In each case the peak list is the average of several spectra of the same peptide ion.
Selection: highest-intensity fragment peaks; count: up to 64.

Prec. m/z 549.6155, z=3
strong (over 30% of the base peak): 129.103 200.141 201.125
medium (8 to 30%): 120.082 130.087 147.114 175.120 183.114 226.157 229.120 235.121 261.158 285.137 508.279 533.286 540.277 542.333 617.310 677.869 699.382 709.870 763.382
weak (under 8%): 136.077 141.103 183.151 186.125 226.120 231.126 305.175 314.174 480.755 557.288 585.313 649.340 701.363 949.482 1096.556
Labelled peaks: 147.11: y1, 261.16: y2, 649.34: y5, 763.38: y6, 949.48: y8, 1096.56: y9, 617.31: y10++, 709.87: y12++, 229.12: b2, 129.10: y1-H2O, 130.09: y1-NH3, 699.38: y6-CH4SO, 585.31: y10-CH4SO++, 677.87: y12-CH4SO++, 533.29: b5-H2O, 201.13: a2, 186.13: internal-GK, 285.14: internal-HF, 120.08: immonium F
Ranked matches:
- DIGKHFSVNQM[Oxidation]INK (99%)
Molecular formula: C71H115N21O22S
Theoretical neutral mass: 1645.8246 Da
Matched intensity: 68%
Source protein: Tyrosine--tRNA ligase (tyrS, P0AGJ9)
Location: 141-154
Protein's organism: Escherichia coli

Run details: Taxon: Escherichia coli. Fragmentation | HCD.